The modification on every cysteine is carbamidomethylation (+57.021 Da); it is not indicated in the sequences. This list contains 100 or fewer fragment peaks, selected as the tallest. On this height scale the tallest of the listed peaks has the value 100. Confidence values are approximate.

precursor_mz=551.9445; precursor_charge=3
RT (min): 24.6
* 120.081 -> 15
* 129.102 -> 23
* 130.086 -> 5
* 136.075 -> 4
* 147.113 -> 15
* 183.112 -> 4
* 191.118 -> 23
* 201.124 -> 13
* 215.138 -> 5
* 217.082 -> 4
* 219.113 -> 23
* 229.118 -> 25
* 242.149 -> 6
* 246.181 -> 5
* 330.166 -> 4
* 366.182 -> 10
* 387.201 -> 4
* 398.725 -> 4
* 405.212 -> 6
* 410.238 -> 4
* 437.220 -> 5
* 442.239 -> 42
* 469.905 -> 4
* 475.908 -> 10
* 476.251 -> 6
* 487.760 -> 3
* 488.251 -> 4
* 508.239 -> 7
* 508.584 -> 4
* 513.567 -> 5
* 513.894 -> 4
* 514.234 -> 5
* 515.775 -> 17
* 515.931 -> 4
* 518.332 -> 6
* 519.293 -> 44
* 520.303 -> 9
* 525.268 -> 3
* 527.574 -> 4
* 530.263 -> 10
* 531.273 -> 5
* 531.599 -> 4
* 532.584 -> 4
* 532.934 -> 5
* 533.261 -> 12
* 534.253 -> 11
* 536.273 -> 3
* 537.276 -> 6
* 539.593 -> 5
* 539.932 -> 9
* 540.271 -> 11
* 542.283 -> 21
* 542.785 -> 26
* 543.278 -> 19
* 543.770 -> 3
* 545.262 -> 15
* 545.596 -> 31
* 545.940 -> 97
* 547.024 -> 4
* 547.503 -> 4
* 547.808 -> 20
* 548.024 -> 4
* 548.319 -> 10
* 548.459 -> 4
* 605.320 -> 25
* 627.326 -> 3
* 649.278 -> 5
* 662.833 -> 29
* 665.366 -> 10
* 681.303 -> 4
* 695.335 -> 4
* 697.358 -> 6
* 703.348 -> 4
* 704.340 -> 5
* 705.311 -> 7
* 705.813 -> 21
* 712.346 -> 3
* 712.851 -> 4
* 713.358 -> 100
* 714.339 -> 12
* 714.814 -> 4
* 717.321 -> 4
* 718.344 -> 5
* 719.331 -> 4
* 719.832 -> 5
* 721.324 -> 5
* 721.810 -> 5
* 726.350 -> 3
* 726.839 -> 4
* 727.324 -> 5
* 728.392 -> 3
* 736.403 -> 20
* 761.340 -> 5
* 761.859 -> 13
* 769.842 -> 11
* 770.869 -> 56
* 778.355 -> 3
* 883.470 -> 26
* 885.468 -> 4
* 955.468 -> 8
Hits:
1) LDTDDGQLPRAAPER, 0.99
PTMs: none
Molecular formula: C68H112N22O26
Calculated mass: 1652.8118 Da
Mass error: -0.1 ppm
Precursor neutral mass: 1652.812 Da
Order not shown by the fragments: Q7-L8, P9-R15
Interpreted peaks:
713.36 y13++
545.94 precursor-H2O+++
770.87 y14++
519.29 y9++
662.83 y12++
605.32 y11++
229.12 b2+
547.81 y10++
761.86 y14-H2O++
201.12 a2+
475.91 y13+++
330.17 b3+
398.73 y7++

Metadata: Sample details: run type: standard. Note that fragmentation was by HCD. Sample: chemically synthesised peptides.